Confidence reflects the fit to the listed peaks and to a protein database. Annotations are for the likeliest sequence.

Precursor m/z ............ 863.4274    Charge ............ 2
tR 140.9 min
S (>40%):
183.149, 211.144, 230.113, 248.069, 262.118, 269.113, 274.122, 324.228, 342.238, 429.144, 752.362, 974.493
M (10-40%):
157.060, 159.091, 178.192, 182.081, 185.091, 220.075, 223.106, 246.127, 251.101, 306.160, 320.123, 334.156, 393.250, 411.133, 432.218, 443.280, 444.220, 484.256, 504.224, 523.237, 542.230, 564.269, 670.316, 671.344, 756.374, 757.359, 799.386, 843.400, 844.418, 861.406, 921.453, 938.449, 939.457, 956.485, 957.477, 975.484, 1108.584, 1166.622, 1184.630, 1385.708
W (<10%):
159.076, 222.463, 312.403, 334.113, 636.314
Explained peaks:
y1 182.081
y2 269.113
y3 429.144
y4 542.230
y6 752.362
b2 262.118
b4 432.218
b9 861.406
b10 974.493
b12 1184.630
y2-H2O 251.101
y3-H2O 411.133
b7-NH3 670.316
b8-H2O 756.374
b8-NH3 757.359
b9-H2O 843.400
b10-H2O 956.485
b10-NH3 957.477
b12-H2O 1166.622
IPI internal 324.228
PILC[Carbamidomethyl] internal 484.256
Assignment: FNIGGPTSSIPILC[Carbamidomethyl]SY, 99%
Modified residues: carbamidomethylation on C14
Calculated monoisotopic mass: 1724.8444 Da
Precursor error: -2.4 ppm
Bonds covered: 8 of 15
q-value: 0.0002
Species: Homo sapiens
Neutral mass: 1724.840 Da
Cleavage: one end was not made by the enzyme
Order taken from the database: F1-N2, I3-G4, G5-S9, P11-I12

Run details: The sample was taken from Homo sapiens. Sample conditions: material: retinal pigment epithelium, organelle-enriched fraction; clinical group: early AMD (Minnesota Grading System stage 2). The digesting enzyme was trypsin. What were the spectra measured on? Orbitrap Fusion Lumos.